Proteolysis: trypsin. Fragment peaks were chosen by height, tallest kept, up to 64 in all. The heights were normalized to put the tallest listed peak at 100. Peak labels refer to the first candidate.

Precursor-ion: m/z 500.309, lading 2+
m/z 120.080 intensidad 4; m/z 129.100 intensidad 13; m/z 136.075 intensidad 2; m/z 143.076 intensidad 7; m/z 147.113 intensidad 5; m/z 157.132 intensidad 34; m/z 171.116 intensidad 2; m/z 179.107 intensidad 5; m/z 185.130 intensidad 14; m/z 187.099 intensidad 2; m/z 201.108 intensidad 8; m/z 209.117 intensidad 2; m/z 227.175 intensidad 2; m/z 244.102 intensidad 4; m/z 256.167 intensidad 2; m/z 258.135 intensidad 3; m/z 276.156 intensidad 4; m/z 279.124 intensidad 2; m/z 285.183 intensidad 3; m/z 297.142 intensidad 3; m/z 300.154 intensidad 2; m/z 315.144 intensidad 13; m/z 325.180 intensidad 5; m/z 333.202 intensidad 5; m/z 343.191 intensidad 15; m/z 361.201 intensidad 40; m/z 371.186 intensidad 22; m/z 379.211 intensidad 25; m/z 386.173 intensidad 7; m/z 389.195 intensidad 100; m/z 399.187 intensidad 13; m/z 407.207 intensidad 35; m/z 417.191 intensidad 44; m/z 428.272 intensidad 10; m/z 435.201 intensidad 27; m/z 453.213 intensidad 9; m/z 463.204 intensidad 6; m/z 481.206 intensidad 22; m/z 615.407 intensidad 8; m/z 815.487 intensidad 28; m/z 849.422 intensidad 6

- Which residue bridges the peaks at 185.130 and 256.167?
  They sit 71.037 apart, and that matches alanine (A) (residue mass 71.037).

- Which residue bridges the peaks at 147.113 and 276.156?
  Peak-to-peak difference 129.043; matches glutamate (E), residue mass 129.043.

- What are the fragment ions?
  147.113 is y1 +K, 276.156 is y2 +E, 615.407 is y5 +LLL, 815.487 is y7 +AE, 185.130 is b2 +AL, 256.167 is b3 +A, 157.132 is a2

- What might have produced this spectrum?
  ALAELLLEK (0.98)

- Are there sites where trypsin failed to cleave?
  Count: 0.

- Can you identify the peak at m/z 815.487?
  Peak m/z 815.487 -> y7: the last 7 residues (AELLLEK), charge 1+.

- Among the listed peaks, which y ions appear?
  y1, y2, y5 and y7.